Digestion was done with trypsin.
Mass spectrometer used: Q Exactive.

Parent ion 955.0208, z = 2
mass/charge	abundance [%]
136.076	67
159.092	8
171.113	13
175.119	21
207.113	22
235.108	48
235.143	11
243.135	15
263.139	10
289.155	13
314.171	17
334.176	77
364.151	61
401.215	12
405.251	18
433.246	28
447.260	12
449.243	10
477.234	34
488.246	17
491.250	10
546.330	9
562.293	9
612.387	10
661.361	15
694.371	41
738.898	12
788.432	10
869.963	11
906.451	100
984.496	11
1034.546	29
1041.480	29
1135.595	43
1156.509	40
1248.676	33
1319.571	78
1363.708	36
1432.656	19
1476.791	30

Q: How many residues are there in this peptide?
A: Residue count: 17.

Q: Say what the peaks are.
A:
136.076	imm Y
171.113	b2
175.119	y1
207.113	int AY-CO
235.108	int AY
235.143	int YV-CO
263.139	int YV
334.176	b3
405.251	a4
433.246	b4
447.260	int AYVL
491.250	int YVLD
546.330	b5
661.361	b6
694.371	y6
738.898	y13²⁺
788.432	y14²⁺
869.963	y15²⁺
906.451	y8
1034.546	y9
1135.595	y10
1248.676	y11
1363.708	y12
1476.791	y13

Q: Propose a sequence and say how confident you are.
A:
#1 VAYVLDLTKPDGMFLAR (0.99)

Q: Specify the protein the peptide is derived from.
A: Polysaccharide export protein (Pden_1559, A1B2B5), residues 334 to 350.